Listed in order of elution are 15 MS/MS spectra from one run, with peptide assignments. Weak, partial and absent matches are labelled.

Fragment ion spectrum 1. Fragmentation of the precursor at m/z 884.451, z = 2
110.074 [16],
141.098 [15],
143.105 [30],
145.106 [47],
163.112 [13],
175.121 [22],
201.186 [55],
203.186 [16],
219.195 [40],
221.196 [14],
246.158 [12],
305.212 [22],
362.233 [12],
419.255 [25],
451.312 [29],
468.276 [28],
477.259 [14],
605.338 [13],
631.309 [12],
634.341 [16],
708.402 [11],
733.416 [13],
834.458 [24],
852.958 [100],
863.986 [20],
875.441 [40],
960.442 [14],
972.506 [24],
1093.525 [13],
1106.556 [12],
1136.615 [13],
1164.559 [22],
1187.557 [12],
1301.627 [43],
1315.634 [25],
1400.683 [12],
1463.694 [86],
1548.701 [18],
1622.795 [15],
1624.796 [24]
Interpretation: [iTRAQ8plex]-FQQVNSQPTEER as its M+1 isotope
ID confidence: 0.85
Lower-ranked matches: something else, probability 0.15
Peak identities:
- y1, 175.121
- y5, 631.309
- y8, 960.442
- y10, 1187.557
- y11, 1315.634
- b3, 708.402
- b7, 1136.615
- p-17^2+, 875.441
- cleaved tag, 305.212

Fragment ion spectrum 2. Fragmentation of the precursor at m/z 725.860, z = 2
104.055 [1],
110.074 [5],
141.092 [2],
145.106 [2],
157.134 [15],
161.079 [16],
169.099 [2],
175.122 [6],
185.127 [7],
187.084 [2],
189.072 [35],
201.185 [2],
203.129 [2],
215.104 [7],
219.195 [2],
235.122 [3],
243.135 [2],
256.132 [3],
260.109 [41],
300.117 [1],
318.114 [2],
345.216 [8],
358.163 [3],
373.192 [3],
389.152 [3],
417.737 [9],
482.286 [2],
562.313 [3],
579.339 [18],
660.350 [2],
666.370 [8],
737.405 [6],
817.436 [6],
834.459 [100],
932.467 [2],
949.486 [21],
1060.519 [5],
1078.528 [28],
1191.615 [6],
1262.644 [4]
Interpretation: GMAIEDPASPHGIR
ID confidence: 0.99
Source protein: Lipoxygenase (Lalb_Chr22g0351931, A0A6A4NE44)
Peak identities:
- y1, 175.122
- y4, 482.286
- y5, 579.339
- y6, 666.370
- y7, 737.405
- y8, 834.459
- y8^2+, 417.737
- y9, 949.486
- y10, 1078.528
- y11, 1191.615
- y12, 1262.644
- b2, 189.072
- b3, 260.109
- b4, 373.192
- y5-17, 562.313
- y8-17, 817.436
- y9-17, 932.467
- y10-18, 1060.519
- int PA, 169.099
- int PH, 235.122
- int IE, 243.135
- int PAS, 256.132
- int IED, 358.163
- M immonium, 104.055
- H immonium, 110.074

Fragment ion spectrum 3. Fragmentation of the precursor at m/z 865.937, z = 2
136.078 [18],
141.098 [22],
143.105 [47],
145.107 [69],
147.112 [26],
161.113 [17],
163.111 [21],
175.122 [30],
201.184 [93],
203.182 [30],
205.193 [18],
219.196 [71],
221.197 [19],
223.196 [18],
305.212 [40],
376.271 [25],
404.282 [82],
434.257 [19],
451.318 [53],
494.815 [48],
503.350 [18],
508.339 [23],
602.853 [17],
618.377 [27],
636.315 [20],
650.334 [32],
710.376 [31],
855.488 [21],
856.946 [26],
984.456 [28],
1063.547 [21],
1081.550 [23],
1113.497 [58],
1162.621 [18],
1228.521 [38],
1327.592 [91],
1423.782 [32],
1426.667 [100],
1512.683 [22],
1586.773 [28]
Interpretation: [iTRAQ8plex]-VVDEGYNPSYGAR
ID confidence: 0.99
Peak identities:
- y1, 175.122
- y9, 984.456
- y10, 1113.497
- y11, 1228.521
- y12, 1327.592
- b1, 404.282
- b2, 503.350
- b3, 618.377
- b7, 1081.550
- b7-18, 1063.547
- Y immonium, 136.078
- cleaved tag, 305.212

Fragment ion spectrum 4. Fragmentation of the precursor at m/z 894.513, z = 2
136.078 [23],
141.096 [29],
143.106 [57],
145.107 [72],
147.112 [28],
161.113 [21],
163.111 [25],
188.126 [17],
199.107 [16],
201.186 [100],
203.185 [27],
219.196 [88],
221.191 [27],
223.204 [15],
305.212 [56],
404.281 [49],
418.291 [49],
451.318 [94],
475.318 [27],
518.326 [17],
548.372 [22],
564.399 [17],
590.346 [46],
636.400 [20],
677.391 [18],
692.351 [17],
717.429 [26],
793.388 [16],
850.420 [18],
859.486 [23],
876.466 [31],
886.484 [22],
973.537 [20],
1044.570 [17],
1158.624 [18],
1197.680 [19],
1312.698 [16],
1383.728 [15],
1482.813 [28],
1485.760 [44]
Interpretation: [iTRAQ8plex]-VADAVEYVGQK[iTRAQ8plex] as its M+1 isotope
ID confidence: 0.99
Peak identities:
- y1, 451.318
- y3, 636.400
- y8, 1197.680
- y9, 1312.698
- b1, 404.281
- b2, 475.318
- b3, 590.346
- Y immonium, 136.078
- cleaved tag, 305.212

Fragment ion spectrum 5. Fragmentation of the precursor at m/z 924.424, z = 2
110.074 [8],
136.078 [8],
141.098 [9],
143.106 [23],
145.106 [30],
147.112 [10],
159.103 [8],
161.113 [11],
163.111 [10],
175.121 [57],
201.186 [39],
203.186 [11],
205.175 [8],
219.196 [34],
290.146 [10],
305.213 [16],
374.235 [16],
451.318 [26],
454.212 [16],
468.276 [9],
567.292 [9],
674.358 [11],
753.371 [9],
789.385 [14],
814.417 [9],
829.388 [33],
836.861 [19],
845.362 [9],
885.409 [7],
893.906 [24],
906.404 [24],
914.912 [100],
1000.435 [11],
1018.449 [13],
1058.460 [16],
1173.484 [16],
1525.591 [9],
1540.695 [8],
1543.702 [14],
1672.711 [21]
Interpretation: [iTRAQ8plex]-C[Methylthio]LFDNDDEVRDR as its M+1 isotope
ID confidence: 0.99
Peak identities:
- y1, 175.121
- y2, 290.146
- y5, 674.358
- y6, 789.385
- y8, 1018.449
- b1, 454.212
- b2, 567.292
- b4, 829.388
- b6, 1058.460
- b7, 1173.484
- b11, 1672.711
- b11^2+, 836.861
- y8-18, 1000.435
- p-18^2+, 914.912
- cleaved tag, 305.213

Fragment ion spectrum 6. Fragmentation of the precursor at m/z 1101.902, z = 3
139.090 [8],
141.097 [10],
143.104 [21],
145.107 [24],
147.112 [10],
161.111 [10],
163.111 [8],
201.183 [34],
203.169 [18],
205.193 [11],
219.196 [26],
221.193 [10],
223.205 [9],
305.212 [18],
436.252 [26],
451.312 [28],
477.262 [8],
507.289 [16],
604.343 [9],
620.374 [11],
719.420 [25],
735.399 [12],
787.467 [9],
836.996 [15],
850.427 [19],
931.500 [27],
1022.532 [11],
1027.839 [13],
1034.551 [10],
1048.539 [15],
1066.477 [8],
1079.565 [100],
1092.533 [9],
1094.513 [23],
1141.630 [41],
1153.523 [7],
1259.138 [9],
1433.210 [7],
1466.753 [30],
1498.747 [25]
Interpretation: [iTRAQ8plex]-MAIDDSVGM[Oxidation]SGEDVK[iTRAQ8plex]PLPDHMK[iTRAQ8plex] as its M+3 isotope
ID confidence: 0.99
Peak identities:
- y1, 451.312
- y3, 719.420
- y5, 931.500
- y7, 1141.630
- y8^2+, 787.467
- y9^2+, 836.996
- y21^2+, 1433.210
- b1, 436.252
- b2, 507.289
- b3, 620.374
- b4, 735.399
- b5, 850.427
- p-64^3+, 1079.565
- cleaved tag, 305.212

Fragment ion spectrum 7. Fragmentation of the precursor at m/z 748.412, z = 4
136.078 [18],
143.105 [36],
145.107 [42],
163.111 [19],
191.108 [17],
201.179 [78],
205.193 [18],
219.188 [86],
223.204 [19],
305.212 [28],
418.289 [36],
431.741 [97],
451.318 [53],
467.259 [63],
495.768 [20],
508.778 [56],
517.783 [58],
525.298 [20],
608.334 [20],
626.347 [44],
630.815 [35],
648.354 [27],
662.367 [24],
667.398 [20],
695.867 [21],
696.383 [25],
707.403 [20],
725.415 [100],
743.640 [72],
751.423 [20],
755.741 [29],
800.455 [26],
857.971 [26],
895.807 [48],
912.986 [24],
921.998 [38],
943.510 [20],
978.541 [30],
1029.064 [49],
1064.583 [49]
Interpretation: [iTRAQ8plex]-GYTVHATIQDLK[iTRAQ8plex]DEEETK[iTRAQ8plex] as its M+1 isotope
ID confidence: 0.99
Source protein: NAD-dependent epimerase/dehydratase domain-containing protein (LLUT_LOCUS36032, A0AAV1YLN9)
Peak identities:
- y1, 451.318
- y8^2+, 800.455
- y9^2+, 857.971
- y10^2+, 921.998
- y11^2+, 978.541
- y12^2+, 1029.064
- y13^2+, 1064.583
- y14^3+, 755.741
- b2, 525.298
- b3, 626.347
- b4, 725.415
- b5^2+, 431.741
- b6^2+, 467.259
- b7^2+, 517.783
- b10^2+, 695.867
- y10-18^2+, 912.986
- b3-18, 608.334
- b4-18, 707.403
- b7-18^2+, 508.778
- Y immonium, 136.078
- cleaved tag, 305.212

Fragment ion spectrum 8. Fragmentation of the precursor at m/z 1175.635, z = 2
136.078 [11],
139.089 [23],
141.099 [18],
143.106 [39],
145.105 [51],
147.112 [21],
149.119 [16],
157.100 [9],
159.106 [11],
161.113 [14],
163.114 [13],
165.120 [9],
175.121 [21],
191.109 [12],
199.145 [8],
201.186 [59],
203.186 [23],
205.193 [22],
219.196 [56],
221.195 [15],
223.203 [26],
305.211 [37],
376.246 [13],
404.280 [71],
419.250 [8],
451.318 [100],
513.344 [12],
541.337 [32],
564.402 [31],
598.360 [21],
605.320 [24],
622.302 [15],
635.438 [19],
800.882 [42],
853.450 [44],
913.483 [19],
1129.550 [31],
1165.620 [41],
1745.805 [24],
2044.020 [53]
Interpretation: [iTRAQ8plex]-VHGWETDDVEEIALK[iTRAQ8plex] as its M+1 isotope
ID confidence: 0.99
Source protein: Adenosine kinase (LLUT_LOCUS10942, A0AAV1WLW0)
Peak identities:
- y1, 451.318
- y2, 564.402
- y3, 635.438
- b1, 404.280
- b2, 541.337
- b3, 598.360
- b5, 913.483
- b7, 1129.550
- a2, 513.344
- cleaved tag, 305.211

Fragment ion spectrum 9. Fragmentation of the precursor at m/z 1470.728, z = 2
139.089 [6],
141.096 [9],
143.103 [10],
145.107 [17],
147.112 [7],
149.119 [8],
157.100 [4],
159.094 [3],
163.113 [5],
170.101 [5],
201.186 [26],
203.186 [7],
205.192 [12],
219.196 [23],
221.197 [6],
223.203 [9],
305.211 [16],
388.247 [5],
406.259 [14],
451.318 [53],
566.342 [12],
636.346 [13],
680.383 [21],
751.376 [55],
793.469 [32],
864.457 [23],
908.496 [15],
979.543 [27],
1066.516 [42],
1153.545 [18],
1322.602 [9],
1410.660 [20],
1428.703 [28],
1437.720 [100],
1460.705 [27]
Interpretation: [iTRAQ8plex]-TTEDISDSWASM[Oxidation]TTIADLNDK[iTRAQ8plex] as its M+2 isotope
ID confidence: 0.99
Source protein: Alpha-galactosidase (LLUT_LOCUS28614, A0AAV1Y352)
Peak identities:
- y1, 451.318
- y2, 566.342
- y3, 680.383
- y4, 793.469
- y5, 908.496
- y6, 979.543
- b1, 406.259
- b3, 636.346
- b4, 751.376
- b5, 864.457
- b7, 1066.516
- b8, 1153.545
- b10, 1410.660
- p-64^2+, 1437.720
- p-18^2+, 1460.705
- W immonium, 159.094
- cleaved tag, 305.211

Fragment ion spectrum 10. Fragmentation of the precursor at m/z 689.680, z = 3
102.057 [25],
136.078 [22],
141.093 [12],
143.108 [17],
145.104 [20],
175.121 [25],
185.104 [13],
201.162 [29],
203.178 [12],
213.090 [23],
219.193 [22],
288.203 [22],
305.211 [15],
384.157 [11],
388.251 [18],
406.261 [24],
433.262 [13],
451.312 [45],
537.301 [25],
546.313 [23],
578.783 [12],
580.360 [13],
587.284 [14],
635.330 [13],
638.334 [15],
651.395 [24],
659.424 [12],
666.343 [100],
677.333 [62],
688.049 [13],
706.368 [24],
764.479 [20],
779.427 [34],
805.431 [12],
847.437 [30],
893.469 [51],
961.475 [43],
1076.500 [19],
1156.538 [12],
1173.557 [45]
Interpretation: [iTRAQ8plex]-TMEINPDNGIMEELR as its M+1 isotope
ID confidence: 0.99
Peak identities:
- y1, 175.121
- y2, 288.203
- y5, 677.333
- y7, 847.437
- y8, 961.475
- y9, 1076.500
- y10, 1173.557
- y10^2+, 587.284
- b1, 406.261
- b2, 537.301
- b3, 666.343
- b4, 779.427
- b5, 893.469
- y10-17, 1156.538
- cleaved tag, 305.211

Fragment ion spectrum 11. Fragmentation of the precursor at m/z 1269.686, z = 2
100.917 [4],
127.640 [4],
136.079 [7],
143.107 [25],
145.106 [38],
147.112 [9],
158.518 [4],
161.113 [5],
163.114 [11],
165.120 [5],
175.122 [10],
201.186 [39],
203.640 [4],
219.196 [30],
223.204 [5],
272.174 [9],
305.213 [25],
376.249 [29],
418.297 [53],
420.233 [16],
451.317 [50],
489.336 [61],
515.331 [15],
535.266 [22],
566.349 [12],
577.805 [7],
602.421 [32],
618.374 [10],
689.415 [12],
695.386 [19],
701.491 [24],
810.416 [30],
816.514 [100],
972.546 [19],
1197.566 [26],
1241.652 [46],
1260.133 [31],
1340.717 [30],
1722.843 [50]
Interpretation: [iTRAQ8plex]-LAIVDPASGDQPLFN[Deamidated]EDK[iTRAQ8plex]
ID confidence: 0.90
Peak identities:
- y1, 451.317
- y2, 566.349
- y3, 695.386
- y4, 810.416
- y13, 1722.843
- b1, 418.297
- b2, 489.336
- b3, 602.421
- b4, 701.491
- b5, 816.514
- cleaved tag, 305.213

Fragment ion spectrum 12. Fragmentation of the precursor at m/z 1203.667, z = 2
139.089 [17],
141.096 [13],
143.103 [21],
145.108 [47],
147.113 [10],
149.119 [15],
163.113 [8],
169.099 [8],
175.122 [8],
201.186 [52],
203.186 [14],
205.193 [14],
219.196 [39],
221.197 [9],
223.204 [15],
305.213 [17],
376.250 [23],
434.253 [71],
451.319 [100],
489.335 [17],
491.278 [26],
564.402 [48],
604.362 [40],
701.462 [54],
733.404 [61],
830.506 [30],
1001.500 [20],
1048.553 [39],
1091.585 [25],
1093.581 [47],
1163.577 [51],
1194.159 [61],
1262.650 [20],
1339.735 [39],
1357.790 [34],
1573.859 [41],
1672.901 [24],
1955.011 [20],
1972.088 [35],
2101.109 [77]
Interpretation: [iTRAQ8plex]-EGLEVTDDVSIIEHLK[iTRAQ8plex] as its M+1 isotope
ID confidence: 0.99
Peak identities:
- y1, 451.319
- y2, 564.402
- y3, 701.462
- y4, 830.506
- y9, 1357.790
- y11, 1573.859
- y15, 1972.088
- b1, 434.253
- b2, 491.278
- b3, 604.362
- b4, 733.404
- b7, 1048.553
- b8, 1163.577
- b9, 1262.650
- b15, 1955.011
- p-18^2+, 1194.159
- cleaved tag, 305.213

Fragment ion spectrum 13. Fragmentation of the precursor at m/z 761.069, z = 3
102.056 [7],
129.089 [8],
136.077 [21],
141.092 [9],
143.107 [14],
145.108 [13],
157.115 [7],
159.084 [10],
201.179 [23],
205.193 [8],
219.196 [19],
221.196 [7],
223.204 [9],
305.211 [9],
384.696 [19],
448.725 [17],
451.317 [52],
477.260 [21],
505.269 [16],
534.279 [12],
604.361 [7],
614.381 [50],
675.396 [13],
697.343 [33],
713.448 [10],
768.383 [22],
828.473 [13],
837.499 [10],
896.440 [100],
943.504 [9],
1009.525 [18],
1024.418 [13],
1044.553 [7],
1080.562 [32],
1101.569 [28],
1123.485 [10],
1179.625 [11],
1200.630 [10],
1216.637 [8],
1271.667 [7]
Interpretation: [iTRAQ8plex]-GN[Deamidated]GYAQIAVGTDDVYK[iTRAQ8plex] as its M+1 isotope
ID confidence: 0.90
Source protein: lactoylglutathione lyase (LLUT_LOCUS31768, A0AAV1YAA3)
Peak identities:
- y1, 451.317
- y2, 614.381
- y3, 713.448
- y4, 828.473
- y5, 943.504
- y6, 1044.553
- y7, 1101.569
- y8, 1200.630
- y9, 1271.667
- b2, 477.260
- b3, 534.279
- b4, 697.343
- b5, 768.383
- b6, 896.440
- b7, 1009.525
- b8, 1080.562
- b9, 1179.625
- Y immonium, 136.077
- cleaved tag, 305.211

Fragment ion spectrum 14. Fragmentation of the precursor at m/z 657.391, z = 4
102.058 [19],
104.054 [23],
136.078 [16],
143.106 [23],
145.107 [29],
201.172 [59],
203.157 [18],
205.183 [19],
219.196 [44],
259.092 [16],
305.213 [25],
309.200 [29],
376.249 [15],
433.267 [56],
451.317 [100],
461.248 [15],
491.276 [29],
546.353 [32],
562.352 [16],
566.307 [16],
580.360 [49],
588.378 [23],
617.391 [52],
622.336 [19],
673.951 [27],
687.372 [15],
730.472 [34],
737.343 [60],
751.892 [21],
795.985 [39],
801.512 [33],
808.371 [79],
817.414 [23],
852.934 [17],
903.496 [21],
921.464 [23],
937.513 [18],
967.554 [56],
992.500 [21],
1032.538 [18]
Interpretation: [iTRAQ8plex]-QIALAIK[iTRAQ8plex]DEVEDLEK[iTRAQ8plex]
ID confidence: 0.99
Specificity: one end was not made by the enzyme
Peak identities:
- y1, 451.317
- y2, 580.360
- y5, 937.513
- b1, 433.267
- b2, 546.353
- b3, 617.391
- b4, 730.472
- b5, 801.512
- b7^2+, 673.951
- b9^2+, 795.985
- b12^2+, 967.554
- y2-18, 562.352
- cleaved tag, 305.213

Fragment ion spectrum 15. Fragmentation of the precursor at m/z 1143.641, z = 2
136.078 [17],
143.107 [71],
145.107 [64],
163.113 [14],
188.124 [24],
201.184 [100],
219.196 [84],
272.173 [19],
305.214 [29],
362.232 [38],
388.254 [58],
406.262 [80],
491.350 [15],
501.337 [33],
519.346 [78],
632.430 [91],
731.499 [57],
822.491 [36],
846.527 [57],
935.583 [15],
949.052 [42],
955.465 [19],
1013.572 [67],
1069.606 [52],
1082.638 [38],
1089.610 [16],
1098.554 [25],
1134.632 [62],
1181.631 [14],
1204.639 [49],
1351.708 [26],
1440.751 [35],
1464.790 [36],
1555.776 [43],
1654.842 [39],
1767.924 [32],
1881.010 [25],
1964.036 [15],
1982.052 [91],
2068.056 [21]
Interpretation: unidentified

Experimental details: Organisms in this study: Lupinus albus and Lupinus mutabilis. The study asks how sugar starvation and asparagine feeding change the proteome of lupin embryonic axes, with a focus on lipid breakdown, peroxisomes and autophagy. Embryonic axes of white lupin and Andean lupin were isolated from imbibed seeds and cultured for 96 h in the dark on Heller medium with or without 60 mM sucrose, each with or without 35 mM asparagine. Proteins were compared by multiplexed iTRAQ labelling in three independent experiments. The sample: material: embryonic axes; time: 96 h in vitro culture; medium: Heller medium. The proteins were cleaved with trypsin. The experiment used Q Exactive as its mass spectrometer.